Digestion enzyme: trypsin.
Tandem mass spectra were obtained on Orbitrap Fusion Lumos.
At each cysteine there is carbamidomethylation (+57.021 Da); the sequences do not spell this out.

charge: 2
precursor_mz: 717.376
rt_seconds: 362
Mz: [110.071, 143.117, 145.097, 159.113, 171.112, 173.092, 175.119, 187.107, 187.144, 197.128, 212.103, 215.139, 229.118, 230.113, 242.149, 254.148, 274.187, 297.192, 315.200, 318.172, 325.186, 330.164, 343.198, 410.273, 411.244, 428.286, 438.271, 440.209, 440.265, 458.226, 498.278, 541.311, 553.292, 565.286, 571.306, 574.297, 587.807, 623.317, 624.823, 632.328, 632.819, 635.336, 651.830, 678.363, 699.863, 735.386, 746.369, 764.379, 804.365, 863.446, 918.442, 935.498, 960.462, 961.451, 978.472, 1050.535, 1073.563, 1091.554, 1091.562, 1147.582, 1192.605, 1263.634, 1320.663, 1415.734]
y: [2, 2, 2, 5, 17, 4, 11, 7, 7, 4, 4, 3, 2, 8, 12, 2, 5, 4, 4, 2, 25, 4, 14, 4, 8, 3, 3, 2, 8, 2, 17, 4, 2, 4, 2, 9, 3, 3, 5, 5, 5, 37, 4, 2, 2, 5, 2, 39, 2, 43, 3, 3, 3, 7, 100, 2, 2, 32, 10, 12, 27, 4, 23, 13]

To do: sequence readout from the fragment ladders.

Precursor: m/z 717.376; charge: 2+; neutral mass: 1432.737 Da.

y ladder as read from the C-terminus, with water plus a proton (19.018) as the base:
y1 175.119: +156.101 = R
y2 274.187: +99.068 = V
y3 411.244: +137.057 = H
y4 498.278: +87.034 = S
y5 635.336: +137.058 = H
y6 764.379: +129.043 = E
y7 863.446: +99.067 = V
y8 978.472: +115.026 = D
y9 1091.562: +113.090 = L/I
y10 1192.605: +101.043 = T
y11 1263.634: +71.029 = A
y12 1320.663: +57.029 = G
MH+ minus the last y ion: 113.08 = L/I

Take a proton (1.007) as the start and read the b series from the N-terminus:
b2 171.112: +170.105 = a gap that could be A + V, or G + L/I
b3 242.149: +71.037 = A
b4 343.198: +101.049 = T
b6 571.306: +228.108 = a gap that could be D + L/I, or E + V, or M + P

For the matched peptide, LGATIDVEHSHVR, the calculated mass is 1432.742 Da. Note that the steps do not separate L from I.

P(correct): 0.99
Assignments: {"y1": 175.119, "y2": 274.187, "y3": 411.244, "y4": 498.278, "y5": 635.336, "y6": 764.379, "y7": 863.446, "y8": 978.472, "y9": 1091.562, "y10": 1192.605, "y11": 1263.634, "y11²⁺": 632.328, "y12": 1320.663, "b2": 171.112, "b3": 242.149, "b4": 343.198, "b6": 571.306, "y6-H2O": 746.369, "y8-H2O": 960.462, "y8-NH3": 961.451, "y10-H2O²⁺": 587.807, "y11-H2O²⁺": 623.317, "y12-H2O²⁺": 651.830, "b4-H2O": 325.186, "b5-H2O": 438.271, "b6-H2O": 553.292, "a2": 143.117, "a4": 315.200, "internal AT-CO": 145.097, "internal AT": 173.092, "internal TI-CO": 187.144, "internal TI-H2O": 197.128, "internal GAT-H2O": 212.103, "internal TI": 215.139, "internal ID": 229.118, "internal GAT": 230.113, "internal TID": 330.164, "imm(H)": 110.071}